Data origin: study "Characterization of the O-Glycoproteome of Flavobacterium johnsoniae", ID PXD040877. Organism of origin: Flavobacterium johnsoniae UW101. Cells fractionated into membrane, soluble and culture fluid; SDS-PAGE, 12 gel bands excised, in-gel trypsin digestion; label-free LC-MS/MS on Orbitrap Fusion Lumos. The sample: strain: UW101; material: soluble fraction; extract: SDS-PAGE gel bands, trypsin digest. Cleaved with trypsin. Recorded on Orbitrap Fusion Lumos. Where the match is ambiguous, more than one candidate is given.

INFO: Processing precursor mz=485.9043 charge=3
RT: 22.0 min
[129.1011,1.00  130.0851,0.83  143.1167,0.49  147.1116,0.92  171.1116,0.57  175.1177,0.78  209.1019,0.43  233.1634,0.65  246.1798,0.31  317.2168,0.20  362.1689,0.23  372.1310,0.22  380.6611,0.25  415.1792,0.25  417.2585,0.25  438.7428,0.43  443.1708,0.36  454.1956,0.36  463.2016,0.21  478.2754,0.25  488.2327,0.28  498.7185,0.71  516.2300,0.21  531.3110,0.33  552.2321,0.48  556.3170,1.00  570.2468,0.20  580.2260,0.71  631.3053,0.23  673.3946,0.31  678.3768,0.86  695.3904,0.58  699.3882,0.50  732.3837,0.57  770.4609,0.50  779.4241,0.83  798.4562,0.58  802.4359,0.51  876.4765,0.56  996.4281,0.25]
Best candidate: M(ox)SHAHPTFAE(me)AVK 85%
Calculated mass: 1454.6976 Da | Error: -4.5 ppm | Organism: Flavobacterium johnsoniae
Fragment matches:
[129.1011,1.00(y1-H2O)  130.0851,0.83(y1-NH3)  143.1167,0.49(int. AV-CO)  147.1116,0.92(y1)  171.1116,0.57(int. AV)  175.1177,0.78(none)  209.1019,0.43(int. HA)  233.1634,0.65(none)  246.1798,0.31(y2)  317.2168,0.20(y3)  362.1689,0.23(int. FAE(me))  372.1310,0.22(b3)  380.6611,0.25(b7-H2O^2)  415.1792,0.25(none)  417.2585,0.25(none)  438.7428,0.43(y8^2)  443.1708,0.36(b4)  454.1956,0.36(b8-H2O^2)  463.2016,0.21(b8^2)  478.2754,0.25(none)  488.2327,0.28(none)  498.7185,0.71(b9^2)  516.2300,0.21(b5-CH4SO)  531.3110,0.33(y5)  552.2321,0.48(a5)  556.3170,1.00(none)  570.2468,0.20(b10^2)  580.2260,0.71(b5)  631.3053,0.23(int. PTFAE(me)A)  673.3946,0.31(none)  678.3768,0.86(y6)  695.3904,0.58(none)  699.3882,0.50(none)  732.3837,0.57(none)  770.4609,0.50(none)  779.4241,0.83(y7)  798.4562,0.58(none)  802.4359,0.51(none)  876.4765,0.56(y8)  996.4281,0.25(b9)]